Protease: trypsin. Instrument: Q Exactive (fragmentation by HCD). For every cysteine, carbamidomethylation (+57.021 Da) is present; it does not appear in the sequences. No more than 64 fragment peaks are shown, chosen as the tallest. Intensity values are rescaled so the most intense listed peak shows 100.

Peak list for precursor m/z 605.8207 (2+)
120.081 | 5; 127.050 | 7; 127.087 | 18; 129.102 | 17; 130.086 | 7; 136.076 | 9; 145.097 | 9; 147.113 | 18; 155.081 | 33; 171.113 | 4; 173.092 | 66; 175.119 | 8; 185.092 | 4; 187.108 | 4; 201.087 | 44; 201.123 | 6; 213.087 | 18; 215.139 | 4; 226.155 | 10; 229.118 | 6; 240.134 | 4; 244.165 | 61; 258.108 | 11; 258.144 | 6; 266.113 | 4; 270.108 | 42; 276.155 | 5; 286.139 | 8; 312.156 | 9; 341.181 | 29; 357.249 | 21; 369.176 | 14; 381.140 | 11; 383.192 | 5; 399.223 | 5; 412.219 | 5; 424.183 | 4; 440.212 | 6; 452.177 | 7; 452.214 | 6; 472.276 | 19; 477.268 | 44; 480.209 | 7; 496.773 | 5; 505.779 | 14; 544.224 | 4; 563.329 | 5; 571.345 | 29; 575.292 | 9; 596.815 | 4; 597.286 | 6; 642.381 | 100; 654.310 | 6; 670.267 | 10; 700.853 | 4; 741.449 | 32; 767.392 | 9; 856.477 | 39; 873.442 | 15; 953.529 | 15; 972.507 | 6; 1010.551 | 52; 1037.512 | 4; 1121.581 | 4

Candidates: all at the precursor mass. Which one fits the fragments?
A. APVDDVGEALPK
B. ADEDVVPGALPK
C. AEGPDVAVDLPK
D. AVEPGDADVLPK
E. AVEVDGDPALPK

C. Matched b and y ions per candidate: 6 for A, 3 for B, 14 for C, 6 for D and 5 for E.

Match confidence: 99%
Fragment ions: 127.087 -> GP-CO internal; 129.102 -> y1-H2O; 130.086 -> y1-NH3; 147.113 -> y1; 155.081 -> GP internal; 171.113 -> VA internal; 173.092 -> a2; 185.092 -> PD-CO internal; 201.087 -> b2; 201.123 -> DL-CO internal; 213.087 -> PD internal; 226.155 -> y2-H2O; 229.118 -> DL internal; 244.165 -> y2; 258.108 -> b3; 270.108 -> GPD internal; 286.139 -> DVA internal; 312.156 -> PDV internal; 357.249 -> y3; 369.176 -> GPDV internal; 383.192 -> PDVA internal; 399.223 -> AVDL internal; 452.177 -> b5-H2O; 472.276 -> y4; 477.268 -> y9(2+); 496.773 -> y10-H2O(2+); 505.779 -> y10(2+); 571.345 -> y5; 596.815 -> precursor-H2O(2+); 597.286 -> PDVAVD internal; 642.381 -> y6; 741.449 -> y7; 856.477 -> y8; 953.529 -> y9; 1010.551 -> y10; 1121.581 -> y11-H2O